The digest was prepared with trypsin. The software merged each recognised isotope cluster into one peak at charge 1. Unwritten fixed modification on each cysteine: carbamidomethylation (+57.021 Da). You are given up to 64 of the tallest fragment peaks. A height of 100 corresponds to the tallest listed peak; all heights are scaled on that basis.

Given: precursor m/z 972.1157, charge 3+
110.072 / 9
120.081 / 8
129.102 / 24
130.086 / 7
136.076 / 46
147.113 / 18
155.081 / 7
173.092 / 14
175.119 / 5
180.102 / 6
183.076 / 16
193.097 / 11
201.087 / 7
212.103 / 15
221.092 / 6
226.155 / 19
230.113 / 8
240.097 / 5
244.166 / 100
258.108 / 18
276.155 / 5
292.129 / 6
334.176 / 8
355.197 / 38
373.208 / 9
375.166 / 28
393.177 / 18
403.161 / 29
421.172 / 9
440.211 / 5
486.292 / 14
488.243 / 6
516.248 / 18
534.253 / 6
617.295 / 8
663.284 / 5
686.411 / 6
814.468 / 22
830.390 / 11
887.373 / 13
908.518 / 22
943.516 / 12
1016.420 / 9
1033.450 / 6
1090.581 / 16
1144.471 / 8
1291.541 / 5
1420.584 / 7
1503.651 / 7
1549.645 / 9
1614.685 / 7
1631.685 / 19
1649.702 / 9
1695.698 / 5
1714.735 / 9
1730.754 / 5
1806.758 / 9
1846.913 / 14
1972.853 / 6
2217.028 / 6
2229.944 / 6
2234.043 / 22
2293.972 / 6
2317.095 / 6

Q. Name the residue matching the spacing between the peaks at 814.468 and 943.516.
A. Difference 129.048, in line with glutamate (E) (residue mass 129.043).

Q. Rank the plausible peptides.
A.
* EAGYLM[+15.9949]PAHHGQGSDEQFEGATVIEPK (very strong, 99%)

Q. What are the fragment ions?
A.
* 110.072 = imm(H)
* 120.081 = imm(F)
* 129.102 = y1-H2O+
* 130.086 = y1-NH3+
* 136.076 = imm(Y)
* 147.113 = y1+
* 173.092 = a2+
* 183.076 = b2-H2O+
* 193.097 = int GY-CO
* 201.087 = b2+
* 221.092 = int GY
* 226.155 = y2-H2O+
* 230.113 = a3+
* 240.097 = b3-H2O+
* 244.166 = y2+
* 258.108 = b3+
* 292.129 = int AGY
* 334.176 = int GYL
* 355.197 = y3-H2O+
* 373.208 = y3+
* 393.177 = a4+
* 403.161 = b4-H2O+
* 421.172 = b4+
* 486.292 = y4+
* 516.248 = b5-H2O+
* 534.253 = b5+
* 617.295 = b6-CH4SO+
* 663.284 = b6-H2O+
* 686.411 = y6+
* 814.468 = y8+
* 943.516 = y9+
* 1090.581 = y10+
* 1291.541 = b12-NH3+
* 1503.651 = b15-CH4SO+
* 1549.645 = b15-H2O+
* 1806.758 = b17-H2O+
* 2217.028 = y21-NH3+
* 2234.043 = y21+
* 2317.095 = y22-CH4SO+